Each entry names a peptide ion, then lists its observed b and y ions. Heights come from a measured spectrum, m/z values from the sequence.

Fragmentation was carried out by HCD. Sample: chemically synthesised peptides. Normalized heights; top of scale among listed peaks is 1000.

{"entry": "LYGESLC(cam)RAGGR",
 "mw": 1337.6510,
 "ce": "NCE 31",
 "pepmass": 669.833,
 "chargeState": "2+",
 "mz": [175.119, 277.155, 289.162, 334.176, 360.199, 438.727, 531.759, 613.291, 979.467, 1062.511, 1164.547],
 "rel": [858, 591, 156, 166, 243, 1000, 233, 834, 160, 160, 218],
 "ann": ["y1", "b2", "y3", "b3", "y4", "y8^2", "y10^2", "y11^2", "b8", "y10", "b11"]}

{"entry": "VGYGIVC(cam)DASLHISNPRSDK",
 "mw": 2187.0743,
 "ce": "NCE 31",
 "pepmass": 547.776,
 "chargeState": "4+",
 "mz": [147.113, 157.097, 169.096, 320.160, 377.182, 402.204, 442.237, 458.746, 505.273, 527.275, 533.923, 566.946, 583.817, 602.326, 627.333, 662.852, 716.369, 720.365, 736.864, 800.381, 803.401, 849.915, 916.485, 1053.544],
 "rel": [93, 99, 30, 37, 71, 29, 59, 35, 23, 170, 251, 45, 42, 80, 106, 205, 106, 273, 68, 1000, 181, 128, 109, 71],
 "ann": ["y1", "b2", "y4^3", "b3", "b4", "y7^2", "y12^3", "y8^2", "y4", "y9^2", "y14^3", "y15^3", "y10^2", "y5", "y11^2", "y12^2", "y6", "y13^2", "b14^2", "y14^2", "y7", "y15^2", "y8", "y9"]}

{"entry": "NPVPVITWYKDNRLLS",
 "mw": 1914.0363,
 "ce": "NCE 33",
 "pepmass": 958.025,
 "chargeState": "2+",
 "mz": [212.103, 311.171, 602.362, 704.883, 717.389, 802.943, 845.484, 901.004, 1008.547, 1194.627, 1295.674, 1408.758, 1507.827, 1604.880],
 "rel": [465, 842, 339, 89, 70, 635, 98, 68, 172, 193, 278, 119, 63, 1000],
 "ann": ["b2", "b3", "y5", "y11^2", "y6", "y13^2", "y7", "y15^2", "y8", "y9", "y10", "y11", "y12", "y13"]}

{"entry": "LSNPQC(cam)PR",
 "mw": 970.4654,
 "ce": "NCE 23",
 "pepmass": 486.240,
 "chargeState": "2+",
 "mz": [175.119, 201.123, 272.172, 280.634, 315.166, 329.160, 386.182, 412.219, 429.698, 432.202, 540.278, 560.261, 657.314, 700.308, 771.357, 858.389],
 "rel": [3, 161, 82, 7, 181, 263, 735, 9, 87, 89, 21, 47, 1000, 29, 264, 135],
 "ann": ["y1", "b2", "y2", "y4^2", "b3", "y5^2", "y6^2", "b4", "y7^2", "y3", "b5", "y4", "y5", "b6", "y6", "y7"]}

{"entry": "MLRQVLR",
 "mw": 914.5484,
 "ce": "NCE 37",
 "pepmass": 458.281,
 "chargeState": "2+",
 "mz": [175.119, 245.132, 265.149, 288.203, 314.684, 336.219, 387.271, 392.761, 401.233, 515.330, 529.292, 628.360, 671.431, 741.444, 784.515],
 "rel": [1000, 108, 55, 120, 21, 64, 151, 79, 208, 468, 308, 451, 15, 229, 6],
 "ann": ["y1", "b2", "b4^2", "y2", "b5^2", "y5^2", "y3", "y6^2", "b3", "y4", "b4", "b5", "y5", "b6", "y6"]}

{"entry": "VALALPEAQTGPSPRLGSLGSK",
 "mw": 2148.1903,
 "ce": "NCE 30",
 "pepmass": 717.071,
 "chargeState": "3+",
 "mz": [147.113, 171.113, 234.145, 284.197, 291.166, 355.234, 404.250, 468.318, 578.328, 628.852, 692.881, 728.399, 792.921, 841.447, 897.989, 914.542, 933.508, 990.050, 1025.568, 1098.627, 1155.648, 1256.696, 1384.754, 1455.791],
 "rel": [27, 92, 13, 210, 21, 224, 8, 42, 13, 23, 19, 92, 59, 1000, 142, 22, 94, 25, 13, 31, 41, 40, 13, 17],
 "ann": ["y1", "b2", "y2", "b3", "y3", "b4", "y4", "b5", "y12^2", "y13^2", "y14^2", "y15^2", "y16^2", "y17^2", "y18^2", "y9", "y19^2", "y20^2", "y21^2", "y11", "y12", "y13", "y14", "y15"]}

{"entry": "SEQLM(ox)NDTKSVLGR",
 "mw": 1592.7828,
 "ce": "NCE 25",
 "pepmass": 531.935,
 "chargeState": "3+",
 "mz": [173.116, 175.119, 217.082, 222.650, 232.140, 330.214, 345.140, 345.224, 380.737, 438.251, 444.293, 458.225, 495.272, 531.325, 568.790, 575.756, 605.260, 625.332, 659.420, 689.361, 719.303, 753.883, 760.468, 834.330, 875.495, 935.378, 989.537, 1136.573, 1150.505],
 "rel": [2, 11, 471, 2, 36, 32, 144, 119, 166, 29, 37, 36, 153, 187, 451, 12, 17, 791, 13, 1000, 6, 24, 23, 19, 6, 6, 14, 7, 3],
 "ann": ["y3^2", "y1", "b2", "y4^2", "y2", "y6^2", "b3", "y3", "y7^2", "y8^2", "y4", "b4", "y9^2", "y5", "y10^2", "b10^2", "b5", "y11^2", "y6", "y12^2", "b6", "y13^2", "y7", "b7", "y8", "b8", "y9", "y10", "b10"]}